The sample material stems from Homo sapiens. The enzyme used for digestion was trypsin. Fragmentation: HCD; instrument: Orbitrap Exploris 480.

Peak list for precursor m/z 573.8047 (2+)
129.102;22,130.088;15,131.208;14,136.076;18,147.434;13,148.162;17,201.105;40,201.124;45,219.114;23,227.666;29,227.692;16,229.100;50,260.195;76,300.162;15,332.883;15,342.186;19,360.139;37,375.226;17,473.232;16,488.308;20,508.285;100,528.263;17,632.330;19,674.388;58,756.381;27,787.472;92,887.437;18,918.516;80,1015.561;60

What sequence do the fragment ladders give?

Taking the precursor at m/z 573.8047 with its charge of 2+, we get a neutral mass of 1145.595 Da.

y ions read from the C-terminal end; the starting point is water plus a proton (19.018):
y2 260.195: +241.177 = a gap consistent with K + L/I
y3 375.226: +115.031 = D
y4 488.308: +113.082 = L/I
y5 674.388: +186.080 = W
y6 787.472: +113.084 = L/I
y7 918.516: +131.044 = M
y8 1015.561: +97.045 = P
Interval from the last y ion to the full peptide (MH+): 131.04 = M

b series from the N-terminal end, starting value H+ (1.007):
b2 229.100: +228.093 = a gap consistent with D + L/I, or E + V, or M + P, or N + N
b3 360.139: +131.039 = M
b4 473.232: +113.093 = L/I

What the steps support is MPMLWLD{241.177}; they leave the rest open. L = Leu or Ile.

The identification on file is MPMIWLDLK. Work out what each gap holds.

241.177 Da is LK, whose residues add up to 241.179.
Calculated mass 1145.598 Da; observed 1145.595 Da.

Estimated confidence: 99%
Peak annotations: y8++ at 508.285, y6+ at 787.472, y7+ at 918.516, y2+ at 260.195, y8+ at 1015.561, y5+ at 674.388, b2+ at 229.100, a2+ at 201.105, b3+ at 360.139, y1-H2O+ at 129.102, y4+ at 488.308, PMI internal at 342.186, y3+ at 375.226, PMIW internal at 528.263, b4+ at 473.232, y1-NH3+ at 130.088